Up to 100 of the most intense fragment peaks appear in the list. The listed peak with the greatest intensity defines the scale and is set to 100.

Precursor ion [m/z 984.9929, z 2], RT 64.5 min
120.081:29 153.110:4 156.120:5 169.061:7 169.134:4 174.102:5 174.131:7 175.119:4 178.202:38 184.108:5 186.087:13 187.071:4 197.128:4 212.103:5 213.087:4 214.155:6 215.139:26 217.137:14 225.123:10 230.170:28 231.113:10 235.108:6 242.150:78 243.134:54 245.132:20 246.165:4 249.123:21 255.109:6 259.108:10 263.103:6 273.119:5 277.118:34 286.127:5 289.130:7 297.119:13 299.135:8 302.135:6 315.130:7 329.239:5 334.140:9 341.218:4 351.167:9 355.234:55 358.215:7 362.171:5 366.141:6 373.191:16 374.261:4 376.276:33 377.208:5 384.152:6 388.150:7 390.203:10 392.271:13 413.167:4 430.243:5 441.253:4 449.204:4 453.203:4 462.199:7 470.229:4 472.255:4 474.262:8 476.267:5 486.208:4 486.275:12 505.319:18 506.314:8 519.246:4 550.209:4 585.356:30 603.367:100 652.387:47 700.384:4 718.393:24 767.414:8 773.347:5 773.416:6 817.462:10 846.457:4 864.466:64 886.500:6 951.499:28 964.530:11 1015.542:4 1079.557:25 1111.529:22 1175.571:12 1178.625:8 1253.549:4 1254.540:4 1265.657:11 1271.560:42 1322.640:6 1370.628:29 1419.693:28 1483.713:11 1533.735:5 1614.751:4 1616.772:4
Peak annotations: 376.276 (y1+) | 505.319 (y2+) | 652.387 (y3+) | 767.414 (y4+) | 864.466 (y5+) | 951.499 (y6+) | 1111.529 (y7+) | 1271.560 (y8+) | 1370.628 (y9+) | 1483.713 (y10+) | 1614.751 (y11+) | 242.150 (b2+) | 355.234 (b3+) | 486.275 (b4+) | 846.457 (y5-H2O+) | 1253.549 (y8-H2O+) | 1254.540 (y8-NH3+) | 225.123 (b2-NH3+) | 214.155 (a2+) | 358.215 (internal-LMI) | 373.191 (internal-QLM) | 120.081 (imm. F) | 230.170 (whole tag)
Peptide: IQLMIVC[+57.0215]C[+57.0215]SPDFEK[+229.1629] (99%)
Modified residues: carbamidomethylation on C7, carbamidomethylation on C8 and a TMT 6/10/11-plex tag on K14; Elemental formula: C83[13C]4H142N19[15N]O25S3; Calculated monoisotopic mass: 1967.9722 Da; Precursor mass error: -0.5 ppm; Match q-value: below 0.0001; Observed mass: 1967.971 Da

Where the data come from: Organism of origin: Mus musculus. Experimental condition: run type: fraction series; material: liver; genotype: Hlcs floxed; time: 24 h fasted; tmt mix: eGFP-injected control and iCre-injected Hlcs liver knockout; fraction: 3. The protease used was trypsin. The peptide ions were fragmented by HCD; the mass spectrometer was Orbitrap Fusion Lumos.